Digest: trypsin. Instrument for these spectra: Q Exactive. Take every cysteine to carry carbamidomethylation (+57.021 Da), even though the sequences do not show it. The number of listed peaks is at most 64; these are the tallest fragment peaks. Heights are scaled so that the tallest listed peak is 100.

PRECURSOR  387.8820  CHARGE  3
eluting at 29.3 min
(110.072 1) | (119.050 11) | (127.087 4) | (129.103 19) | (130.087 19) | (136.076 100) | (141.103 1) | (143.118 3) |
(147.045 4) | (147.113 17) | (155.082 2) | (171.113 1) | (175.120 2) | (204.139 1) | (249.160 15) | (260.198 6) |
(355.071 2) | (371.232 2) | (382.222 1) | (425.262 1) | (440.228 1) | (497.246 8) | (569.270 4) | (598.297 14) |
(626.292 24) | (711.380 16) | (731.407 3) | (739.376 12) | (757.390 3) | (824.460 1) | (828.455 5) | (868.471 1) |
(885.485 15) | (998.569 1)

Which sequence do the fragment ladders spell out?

Neutral precursor mass: 1160.624 Da, from m/z 387.8820 at charge 3+.

y series, reading in from the C-terminus, initial value water plus a proton (19.018):
y1 147.113: +128.095 = K
y2 260.198: +113.085 = L/I
y(n) 731.407: +471.209 = a gap of unknown composition
y(n) 828.455: +97.048 = P
y(n) 885.485: +57.030 = G
y(n) 998.569: +113.084 = L/I
Final y -> MH+: 163.06 = Y

Sequence with mass gaps: YLGP<471.209>LK. I and L are not distinguished.

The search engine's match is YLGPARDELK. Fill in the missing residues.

ARDE weighs 471.208, for the gap of 471.209.
The whole peptide comes to 1160.619 Da, against 1160.624 measured.

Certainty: very strong, 99%
Explained peaks:
136.076  imm. Y
129.103  y1-H2O
130.087  y1-NH3
147.113  y1
249.160  a2
885.485  y8
260.198  y2
828.455  y7
569.270  internal PARDE
127.087  internal GP-CO
731.407  y6
143.118  internal LG-CO
155.082  internal GP
371.232  y3-H2O
171.113  internal LG
382.222  internal GPAR
440.228  internal PARD
998.569  y9